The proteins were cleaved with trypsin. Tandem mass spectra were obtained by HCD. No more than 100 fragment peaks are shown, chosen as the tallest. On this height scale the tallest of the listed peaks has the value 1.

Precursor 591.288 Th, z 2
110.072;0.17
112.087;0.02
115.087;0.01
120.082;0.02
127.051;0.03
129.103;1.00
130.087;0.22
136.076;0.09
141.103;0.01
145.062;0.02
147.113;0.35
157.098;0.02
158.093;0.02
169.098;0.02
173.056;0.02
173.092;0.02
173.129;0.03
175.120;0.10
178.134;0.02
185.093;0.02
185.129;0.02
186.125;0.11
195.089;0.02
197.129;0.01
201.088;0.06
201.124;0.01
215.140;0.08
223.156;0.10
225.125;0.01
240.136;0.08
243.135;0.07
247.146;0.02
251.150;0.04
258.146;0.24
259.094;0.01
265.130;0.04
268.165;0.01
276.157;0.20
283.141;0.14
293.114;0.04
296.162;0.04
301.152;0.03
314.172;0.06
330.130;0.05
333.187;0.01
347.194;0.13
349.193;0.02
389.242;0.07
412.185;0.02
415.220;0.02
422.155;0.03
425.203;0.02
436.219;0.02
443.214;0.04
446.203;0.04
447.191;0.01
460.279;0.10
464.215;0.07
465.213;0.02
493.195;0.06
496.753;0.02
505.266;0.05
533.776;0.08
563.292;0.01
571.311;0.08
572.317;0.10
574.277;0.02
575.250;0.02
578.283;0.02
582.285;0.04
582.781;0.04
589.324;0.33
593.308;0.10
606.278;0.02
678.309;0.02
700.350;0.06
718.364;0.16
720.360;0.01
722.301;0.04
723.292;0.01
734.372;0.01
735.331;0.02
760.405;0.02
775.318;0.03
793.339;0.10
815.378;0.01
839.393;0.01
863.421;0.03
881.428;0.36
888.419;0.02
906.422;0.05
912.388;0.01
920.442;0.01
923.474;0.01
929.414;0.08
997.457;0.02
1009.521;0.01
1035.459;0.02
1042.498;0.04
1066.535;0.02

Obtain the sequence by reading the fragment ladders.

A precursor at m/z 591.288 with charge 2+ means a neutral mass of 1180.561 Da.

Beginning at water plus a proton (19.018), read the y ions from the C-terminus:
y1 147.113: +128.095 = K
y2 276.157: +129.044 = E
y3 389.242: +113.085 = L/I
y4 460.279: +71.037 = A
y5 589.324: +129.045 = E
y6 718.364: +129.040 = E
y7 881.428: +163.064 = Y
y8 1009.521: +128.093 = K
Step from the final y ion to the whole peptide (MH+): 172.05 = possibly D + G (order not shown)

Reading the b ions from the N-terminus, with a proton (1.007) as the start:
b2 173.056: +172.049 = possibly D + G (order not shown)
b3 301.152: +128.096 = K
b4 464.215: +163.063 = Y
b6 722.301: +258.086 = a gap consistent with E + E
b7 793.339: +71.038 = A
b8 906.422: +113.083 = L/I
b9 1035.459: +129.037 = E
Last b ion to MH+ minus water: 128.10 = K

These singly charged ions give only part of the sequence: [172.049]KYEEALEK. Each L may be isoleucine.

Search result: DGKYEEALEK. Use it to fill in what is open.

- DG: calculated 172.048, observed 172.049
Whole peptide: calculated 1180.561 Da, measured 1180.561.

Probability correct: 99%
Interpreted peaks:
y1-H2O: 129.103
y1-NH3: 130.087
imm. Y: 136.076
a2: 145.062
y1: 147.113
b2: 173.056
int(EA-CO): 173.092
int(AL): 185.129
int(GK): 186.125
int(EA): 201.088
int(LE-CO): 215.140
int(LE-H2O): 225.125
int(LE): 243.135
y2-H2O: 258.146
int(EE): 259.094
y2: 276.157
b3-H2O: 283.141
int(YE): 293.114
int(EAL-H2O): 296.162
b3: 301.152
int(EAL): 314.172
int(EEA): 330.130
y3: 389.242
int(YEE): 422.155
a4: 436.219
int(EEAL): 443.214
b4-H2O: 446.203
b4-NH3: 447.191
y4: 460.279
b4: 464.215
int(YEEA): 493.195
y8-NH3²⁺: 496.753
y8²⁺: 505.266
y9²⁺: 533.776
y5-H2O: 571.311
b5-H2O: 575.250
parent-H2O²⁺: 582.285
parent-NH3²⁺: 582.781
y5: 589.324
y6-H2O: 700.350
y6: 718.364
b6: 722.301
b7: 793.339
y7-H2O: 863.421
y7: 881.428
b8-H2O: 888.419
b8: 906.422
y8: 1009.521
b9: 1035.459